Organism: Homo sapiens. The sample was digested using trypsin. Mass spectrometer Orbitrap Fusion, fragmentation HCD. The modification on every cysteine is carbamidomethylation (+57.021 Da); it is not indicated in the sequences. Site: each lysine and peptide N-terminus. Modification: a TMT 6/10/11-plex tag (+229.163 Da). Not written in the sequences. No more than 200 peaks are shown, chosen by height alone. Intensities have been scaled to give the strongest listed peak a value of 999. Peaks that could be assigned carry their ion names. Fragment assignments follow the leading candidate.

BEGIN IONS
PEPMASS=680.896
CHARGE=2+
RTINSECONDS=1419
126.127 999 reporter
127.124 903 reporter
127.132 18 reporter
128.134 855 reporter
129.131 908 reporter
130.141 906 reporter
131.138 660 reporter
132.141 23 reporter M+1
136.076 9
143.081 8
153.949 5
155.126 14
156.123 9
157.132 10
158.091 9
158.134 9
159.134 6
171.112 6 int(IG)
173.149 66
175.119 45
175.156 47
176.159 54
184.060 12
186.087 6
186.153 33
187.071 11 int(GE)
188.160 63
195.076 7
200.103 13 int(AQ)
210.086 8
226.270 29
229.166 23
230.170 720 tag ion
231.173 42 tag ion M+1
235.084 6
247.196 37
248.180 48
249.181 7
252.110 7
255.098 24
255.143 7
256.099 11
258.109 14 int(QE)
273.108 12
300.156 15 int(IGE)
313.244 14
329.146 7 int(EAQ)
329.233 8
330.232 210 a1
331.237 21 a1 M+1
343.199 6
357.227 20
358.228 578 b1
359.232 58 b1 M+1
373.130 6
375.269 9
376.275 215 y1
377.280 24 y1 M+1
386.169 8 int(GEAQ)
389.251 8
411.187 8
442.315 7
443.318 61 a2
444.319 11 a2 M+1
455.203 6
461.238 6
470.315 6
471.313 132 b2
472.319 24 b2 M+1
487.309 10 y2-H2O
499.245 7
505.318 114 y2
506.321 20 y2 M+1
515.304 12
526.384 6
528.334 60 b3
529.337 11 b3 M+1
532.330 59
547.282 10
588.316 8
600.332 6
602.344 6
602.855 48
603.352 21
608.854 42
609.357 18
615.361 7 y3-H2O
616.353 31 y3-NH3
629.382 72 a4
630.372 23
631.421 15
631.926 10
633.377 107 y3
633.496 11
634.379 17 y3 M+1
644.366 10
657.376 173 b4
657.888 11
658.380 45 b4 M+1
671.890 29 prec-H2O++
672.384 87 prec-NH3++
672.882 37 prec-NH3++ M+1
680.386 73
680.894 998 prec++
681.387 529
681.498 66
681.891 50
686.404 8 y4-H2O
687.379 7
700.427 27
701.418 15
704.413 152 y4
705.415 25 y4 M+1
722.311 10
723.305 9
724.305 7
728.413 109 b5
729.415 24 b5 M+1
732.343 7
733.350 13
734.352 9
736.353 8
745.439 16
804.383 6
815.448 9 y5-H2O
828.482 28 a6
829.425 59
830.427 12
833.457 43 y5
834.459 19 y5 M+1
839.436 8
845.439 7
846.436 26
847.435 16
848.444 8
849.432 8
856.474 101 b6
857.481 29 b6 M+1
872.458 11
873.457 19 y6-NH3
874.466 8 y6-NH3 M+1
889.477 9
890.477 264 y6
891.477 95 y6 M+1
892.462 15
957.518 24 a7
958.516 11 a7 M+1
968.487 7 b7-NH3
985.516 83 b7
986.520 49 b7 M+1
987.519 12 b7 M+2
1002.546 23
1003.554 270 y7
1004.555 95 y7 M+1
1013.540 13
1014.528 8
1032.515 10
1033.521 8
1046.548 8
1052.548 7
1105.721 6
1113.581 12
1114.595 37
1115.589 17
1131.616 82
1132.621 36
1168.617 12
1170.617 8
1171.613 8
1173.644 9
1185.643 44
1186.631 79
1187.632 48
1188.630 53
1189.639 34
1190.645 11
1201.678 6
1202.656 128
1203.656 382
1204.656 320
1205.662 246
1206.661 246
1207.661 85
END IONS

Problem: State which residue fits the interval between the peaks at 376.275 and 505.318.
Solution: Gap: 129.043 | Match: glutamate (E) | Residue mass: 129.043

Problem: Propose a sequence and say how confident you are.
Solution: QIGEAQEK, very high, 99%

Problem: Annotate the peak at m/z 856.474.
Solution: The ion observed at m/z 856.474 is b6. It represents the first 6 residues (QIGEAQ), charge 1+.